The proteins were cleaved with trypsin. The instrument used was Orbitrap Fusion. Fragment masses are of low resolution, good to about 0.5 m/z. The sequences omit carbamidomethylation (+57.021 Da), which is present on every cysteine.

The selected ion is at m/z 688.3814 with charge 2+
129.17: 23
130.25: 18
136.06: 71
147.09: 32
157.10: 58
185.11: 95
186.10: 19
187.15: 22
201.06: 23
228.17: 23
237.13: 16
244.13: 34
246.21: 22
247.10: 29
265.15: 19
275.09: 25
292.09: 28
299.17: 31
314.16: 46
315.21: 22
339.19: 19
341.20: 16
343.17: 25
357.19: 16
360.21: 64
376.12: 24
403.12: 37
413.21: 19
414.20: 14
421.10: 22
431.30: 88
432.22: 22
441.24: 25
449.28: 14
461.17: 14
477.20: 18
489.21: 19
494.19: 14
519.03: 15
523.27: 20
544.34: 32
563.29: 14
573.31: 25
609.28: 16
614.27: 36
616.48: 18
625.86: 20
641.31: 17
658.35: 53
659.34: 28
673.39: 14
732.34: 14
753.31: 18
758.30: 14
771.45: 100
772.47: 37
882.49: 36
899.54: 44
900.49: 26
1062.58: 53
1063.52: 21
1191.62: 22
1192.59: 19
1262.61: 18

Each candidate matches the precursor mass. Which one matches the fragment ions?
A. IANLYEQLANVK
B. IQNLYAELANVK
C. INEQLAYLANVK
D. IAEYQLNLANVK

Final answer: D, IAEYQLNLANVK. For the b and y ions, the match counts are 9 for A, 7 for B, 8 for C and 14 for D.

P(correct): 99%
Explained peaks:
y1-18	129.17
imm(Y)	136.06
y1	147.09
a2	157.10
b2	185.11
y2-18	228.17
y2	246.21
b3	314.16
y3-17	343.17
y3	360.21
y4-18	413.21
y4	431.30
y4+i	432.22
a4	449.28
b4	477.20
y5	544.34
y6-17	641.31
y6	658.35
y6+i	659.34
y7	771.45
y7+i	772.47
y8-17	882.49
y8	899.54
y8+i	900.49
y9	1062.58
y9+i	1063.52
y10	1191.62
y10+i	1192.59
y11	1262.61